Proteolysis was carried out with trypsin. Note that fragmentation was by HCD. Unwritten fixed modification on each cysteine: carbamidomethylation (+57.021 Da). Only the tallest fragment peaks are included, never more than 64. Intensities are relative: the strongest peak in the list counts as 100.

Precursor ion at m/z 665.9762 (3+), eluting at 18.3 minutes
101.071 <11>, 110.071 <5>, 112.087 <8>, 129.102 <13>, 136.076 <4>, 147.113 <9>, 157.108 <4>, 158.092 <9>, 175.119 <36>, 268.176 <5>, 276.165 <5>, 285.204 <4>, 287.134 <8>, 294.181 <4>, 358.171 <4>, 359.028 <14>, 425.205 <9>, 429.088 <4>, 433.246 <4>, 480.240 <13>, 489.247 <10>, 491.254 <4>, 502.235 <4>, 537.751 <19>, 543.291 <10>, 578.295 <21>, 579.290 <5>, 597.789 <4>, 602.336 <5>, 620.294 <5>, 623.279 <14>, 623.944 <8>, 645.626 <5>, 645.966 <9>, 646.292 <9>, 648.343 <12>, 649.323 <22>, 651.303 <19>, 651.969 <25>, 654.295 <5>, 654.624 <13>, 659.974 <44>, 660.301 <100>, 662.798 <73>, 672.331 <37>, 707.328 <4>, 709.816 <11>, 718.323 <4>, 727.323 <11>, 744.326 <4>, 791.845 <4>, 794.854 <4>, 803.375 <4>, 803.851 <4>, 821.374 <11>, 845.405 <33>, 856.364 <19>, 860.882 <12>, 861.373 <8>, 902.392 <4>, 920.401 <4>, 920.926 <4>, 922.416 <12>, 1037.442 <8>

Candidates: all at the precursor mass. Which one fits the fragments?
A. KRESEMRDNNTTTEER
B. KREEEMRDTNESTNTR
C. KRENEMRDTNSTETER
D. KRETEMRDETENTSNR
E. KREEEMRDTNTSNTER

Choose B, KREEEMRDTNESTNTR.

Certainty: 0.99
Ion assignments:
175.119 y1
276.165 y2
491.254 y4
578.295 y5
707.328 y6
821.374 y7
922.416 y8
1037.442 y9
662.798 y11^2
727.323 y12^2
791.845 y13^2
856.364 y14^2
623.279 y15^3
285.204 b2
543.291 b4
672.331 b5
803.375 b6
480.240 b7^2
537.751 b8^2
709.816 b11^2
803.851 b13^2
860.882 b14^2
157.108 y1-H2O
158.092 y1-NH3
654.295 y11-NH3^2
718.323 y12-H2O^2
268.176 b2-NH3
744.326 b12-H2O^2
794.854 b13-H2O^2
902.392 b15-H2O^2
659.974 p-H2O^3
660.301 p-NH3^3
112.087 Imm-R-NH3